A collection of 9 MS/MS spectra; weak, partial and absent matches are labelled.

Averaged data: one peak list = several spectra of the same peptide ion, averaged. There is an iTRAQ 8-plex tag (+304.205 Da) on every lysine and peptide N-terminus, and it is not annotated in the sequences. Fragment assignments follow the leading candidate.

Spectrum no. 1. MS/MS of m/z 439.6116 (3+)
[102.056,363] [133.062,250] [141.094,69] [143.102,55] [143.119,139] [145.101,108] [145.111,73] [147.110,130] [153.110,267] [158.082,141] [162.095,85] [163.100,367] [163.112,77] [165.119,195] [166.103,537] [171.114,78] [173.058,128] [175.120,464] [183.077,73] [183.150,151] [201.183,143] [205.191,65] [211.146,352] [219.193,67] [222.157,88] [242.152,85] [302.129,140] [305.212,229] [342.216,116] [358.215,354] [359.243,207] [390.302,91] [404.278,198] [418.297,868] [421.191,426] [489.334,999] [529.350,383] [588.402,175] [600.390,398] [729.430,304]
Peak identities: y1 at 175.120; y3 at 359.243; y5 at 529.350; y6 at 600.390; y7 at 729.430; b1 at 418.297; b2 at 489.334; b3 at 588.402; y3-17 at 342.216; a1 at 390.302; int. AV-28 at 143.119; int. AV at 171.114; int. AGL at 242.152; imm(E) at 102.056; whole tag at 305.212
Leading candidate: LAVEAGLLAR
Assignment confidence: 99%
Source protein: Thiazole synthase (thiG, P30139)
Organism: Escherichia coli
Order not fixed by the main ion series: G6-L7, L8-A9

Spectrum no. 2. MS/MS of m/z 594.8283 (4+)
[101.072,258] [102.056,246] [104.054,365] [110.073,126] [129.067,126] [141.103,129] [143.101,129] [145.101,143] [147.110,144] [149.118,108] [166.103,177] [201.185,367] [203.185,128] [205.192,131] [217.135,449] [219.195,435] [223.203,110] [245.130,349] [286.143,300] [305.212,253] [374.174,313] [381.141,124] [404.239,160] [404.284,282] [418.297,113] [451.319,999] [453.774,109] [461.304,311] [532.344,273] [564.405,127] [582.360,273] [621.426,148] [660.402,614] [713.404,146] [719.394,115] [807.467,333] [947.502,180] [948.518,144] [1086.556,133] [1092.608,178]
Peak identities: y1 at 451.319; y2 at 582.360; y3 at 713.404; y6 at 1086.556; b1 at 404.284; b2 at 461.304; b3 at 532.344; b4 at 660.402; b5 at 807.467; b8 at 1092.608; int. GA at 129.067; int. PF-28 at 217.135; int. PF at 245.130; int. VAD at 286.143; int. PFE at 374.174; imm(Q) at 101.072; imm(E) at 102.056; imm(M) at 104.054; whole tag at 305.212
Leading candidate: VGAQFVADVVPFEMMK
Assignment confidence: 99%
Source protein: D-mannonate oxidoreductase (uxuB, P39160)
Organism: Escherichia coli
Order not fixed by the main ion series: V6-D8, P11-E13

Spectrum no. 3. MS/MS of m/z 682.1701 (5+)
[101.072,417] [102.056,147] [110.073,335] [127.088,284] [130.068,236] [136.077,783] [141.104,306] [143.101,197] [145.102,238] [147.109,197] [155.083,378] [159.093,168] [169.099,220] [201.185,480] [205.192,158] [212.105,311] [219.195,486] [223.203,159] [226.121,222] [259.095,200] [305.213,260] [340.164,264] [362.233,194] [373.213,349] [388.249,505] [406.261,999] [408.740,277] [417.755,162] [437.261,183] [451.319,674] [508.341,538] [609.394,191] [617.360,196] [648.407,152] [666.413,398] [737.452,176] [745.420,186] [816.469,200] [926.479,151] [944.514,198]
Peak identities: y1 at 451.319; y2 at 508.341; y3 at 609.394; y4 at 666.413; y5 at 737.452; y6^2+ at 417.755; b1 at 406.261; b3 at 617.360; b4 at 745.420; b6 at 944.514; y4-18 at 648.407; y7-18^2+ at 437.261; int. GP-28 at 127.088; int. PA-28 at 141.104; int. GP at 155.083; int. PA at 169.099; int. PN at 212.105; int. GPA at 226.121; int. PNQ at 340.164; imm(Q) at 101.072; imm(H) at 110.073; imm(Y) at 136.077; whole tag at 305.213
Leading candidate: TPNQAQYIANILDHDITFGVGPAGTGK
Assignment confidence: 90%
Source protein: PhoH-like protein (ybeZ, P0A9K3)
Organism: Escherichia coli
Order not fixed by the main ion series: P2-N3, A5-Q6, Y7-G21

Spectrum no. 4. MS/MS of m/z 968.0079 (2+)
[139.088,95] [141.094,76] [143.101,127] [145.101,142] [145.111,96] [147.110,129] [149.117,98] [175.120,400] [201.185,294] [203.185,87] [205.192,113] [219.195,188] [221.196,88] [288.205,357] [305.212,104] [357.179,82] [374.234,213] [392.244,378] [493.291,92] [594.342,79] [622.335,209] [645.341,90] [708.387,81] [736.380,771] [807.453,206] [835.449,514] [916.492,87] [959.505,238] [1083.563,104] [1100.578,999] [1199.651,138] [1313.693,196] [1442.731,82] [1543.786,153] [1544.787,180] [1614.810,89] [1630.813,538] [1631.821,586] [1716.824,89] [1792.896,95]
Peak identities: y1 at 175.120; y2 at 288.205; y5 at 645.341; y8 at 916.492; y10 at 1100.578; y11 at 1199.651; y12 at 1313.693; y13 at 1442.731; y14 at 1543.786; b1 at 392.244; b2 at 493.291; b3 at 622.335; b4 at 736.380; b5 at 835.449; y10-17 at 1083.563; b13-17 at 1630.813; a3 at 594.342; a4 at 708.387; a5 at 807.453; precursor-17^2+ at 959.505; int. NEL at 357.179; whole tag at 305.212; y14 isotope at 1544.787; b13-17 isotope at 1631.821
Leading candidate: STENVPSTAVNNELR
Assignment confidence: 99%
Source protein: Phosphotransferase RcsD (rcsD, P39838)
Organism: Escherichia coli
Order not fixed by the main ion series: P6-S7, T8-V10, N11-E13

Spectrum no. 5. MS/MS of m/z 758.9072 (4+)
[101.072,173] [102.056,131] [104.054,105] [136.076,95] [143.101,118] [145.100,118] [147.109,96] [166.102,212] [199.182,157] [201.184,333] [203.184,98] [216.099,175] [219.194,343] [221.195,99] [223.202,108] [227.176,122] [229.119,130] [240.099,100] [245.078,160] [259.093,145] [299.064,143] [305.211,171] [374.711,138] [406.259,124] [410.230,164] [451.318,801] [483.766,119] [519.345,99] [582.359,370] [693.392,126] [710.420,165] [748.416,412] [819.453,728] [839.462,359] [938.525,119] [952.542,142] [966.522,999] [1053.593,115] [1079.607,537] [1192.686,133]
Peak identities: y1 at 451.318; y2 at 582.359; y3 at 710.420; y4 at 839.462; y5 at 952.542; y6 at 1053.593; b1 at 406.259; b2 at 519.345; b4 at 748.416; b5 at 819.453; b6 at 966.522; b7 at 1079.607; b8 at 1192.686; y3-17 at 693.392; a6 at 938.525; int. II-28 at 199.182; int. SQ at 216.099; int. II at 227.176; int. LD at 229.119; int. DE at 245.078; imm(Q) at 101.072; imm(E) at 102.056; imm(M) at 104.054; whole tag at 305.211
Leading candidate: TLNDAFIILDESQNTTIEQMK
Assignment confidence: 99%
Source protein: PhoH-like protein (ybeZ, P0A9K3)
Organism: Escherichia coli
Order not fixed by the main ion series: N3-D4, L9-T15

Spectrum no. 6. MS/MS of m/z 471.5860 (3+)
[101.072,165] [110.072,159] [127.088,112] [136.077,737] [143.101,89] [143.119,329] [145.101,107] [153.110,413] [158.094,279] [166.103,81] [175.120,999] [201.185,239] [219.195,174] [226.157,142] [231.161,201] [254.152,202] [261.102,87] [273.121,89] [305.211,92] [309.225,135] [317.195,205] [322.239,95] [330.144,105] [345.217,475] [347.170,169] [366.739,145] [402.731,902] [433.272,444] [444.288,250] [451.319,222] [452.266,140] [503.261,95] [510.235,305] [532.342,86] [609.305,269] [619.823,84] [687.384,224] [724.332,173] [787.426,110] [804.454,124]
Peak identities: y1 at 175.120; y3 at 347.170; y4 at 510.235; y5 at 609.305; y6 at 724.332; b1^2+ at 231.161; b3^2+ at 345.217; b4 at 804.454; b4^2+ at 402.731; b5^2+ at 452.266; b8^2+ at 619.823; y1-17 at 158.094; y2-17 at 273.121; y3-17 at 330.144; b4-17 at 787.426; imm(Y) at 136.077; whole tag at 305.211
Leading candidate: RLDDVYGDR
Assignment confidence: 99%
Source protein: Glycine dehydrogenase (decarboxylating) (gcvP, P33195)
Organism: Escherichia coli
Order not fixed by the main ion series: L2-D3, G7-D8

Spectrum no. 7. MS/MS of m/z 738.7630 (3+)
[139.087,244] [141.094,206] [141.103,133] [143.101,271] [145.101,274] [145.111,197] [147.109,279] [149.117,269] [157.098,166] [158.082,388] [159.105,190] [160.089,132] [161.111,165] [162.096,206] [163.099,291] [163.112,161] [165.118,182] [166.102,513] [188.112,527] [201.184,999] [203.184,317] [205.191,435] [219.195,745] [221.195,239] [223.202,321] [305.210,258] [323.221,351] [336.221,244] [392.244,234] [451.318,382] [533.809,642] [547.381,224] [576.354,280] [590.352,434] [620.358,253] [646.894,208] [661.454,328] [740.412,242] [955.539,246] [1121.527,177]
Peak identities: y1 at 451.318; y3 at 661.454; y4^2+ at 547.381; b1 at 392.244; b3 at 620.358; b7 at 1121.527; whole tag at 305.210
Leading candidate: SIDEQEDKPLK
Assignment confidence: 90%
Source protein: tRNA sulfurtransferase (thiI, P77718)
Organism: Escherichia coli
Order not fixed by the main ion series: I2-D3, E4-D7, P9-L10

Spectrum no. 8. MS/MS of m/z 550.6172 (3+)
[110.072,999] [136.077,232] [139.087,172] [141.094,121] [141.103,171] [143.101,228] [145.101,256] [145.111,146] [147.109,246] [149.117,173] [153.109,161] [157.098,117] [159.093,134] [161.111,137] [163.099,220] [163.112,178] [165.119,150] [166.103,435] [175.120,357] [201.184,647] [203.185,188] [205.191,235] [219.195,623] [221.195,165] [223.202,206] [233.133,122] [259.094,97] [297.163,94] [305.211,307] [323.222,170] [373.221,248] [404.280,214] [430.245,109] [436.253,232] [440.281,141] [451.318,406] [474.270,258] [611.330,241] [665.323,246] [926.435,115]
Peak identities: y1 at 175.120; y3 at 373.221; y4 at 474.270; y5 at 611.330; b1 at 436.253; b3 at 665.323; b5 at 926.435; y5-18^2+ at 297.163; imm(H) at 110.072; whole tag at 305.211
Leading candidate: MNN[Deamidated]FNLHTPTR
Assignment confidence: 55%
Lower-ranked matches: MN[Deamidated]NFNLHTPTR [40%]
The site of the modification is ambiguous.
Source protein: NADPH-dependent aldehyde reductase YqhD (yqhD, Q46856)
Organism: Escherichia coli

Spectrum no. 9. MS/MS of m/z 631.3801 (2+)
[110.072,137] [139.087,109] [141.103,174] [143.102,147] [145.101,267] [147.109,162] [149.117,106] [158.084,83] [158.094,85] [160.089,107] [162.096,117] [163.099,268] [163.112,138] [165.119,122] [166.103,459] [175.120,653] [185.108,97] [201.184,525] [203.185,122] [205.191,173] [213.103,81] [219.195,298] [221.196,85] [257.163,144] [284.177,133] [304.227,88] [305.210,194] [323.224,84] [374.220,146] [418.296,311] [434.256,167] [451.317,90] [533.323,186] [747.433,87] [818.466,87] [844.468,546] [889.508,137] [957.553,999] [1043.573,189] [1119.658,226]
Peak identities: y1 at 175.120; y9 at 844.468; b1 at 418.296; b5 at 747.433; b6 at 818.466; b7 at 889.508; y1-17 at 158.094; y2-17 at 257.163; whole tag at 305.210
Leading candidate: LGSNAAAVVR
Assignment confidence: 99%
Source protein: Universal stress protein F (uspF, P37903)
Organism: Escherichia coli
Order not fixed by the main ion series: G2-A5

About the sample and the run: The origin of the sample is Escherichia coli. Method used for fragmentation: HCD.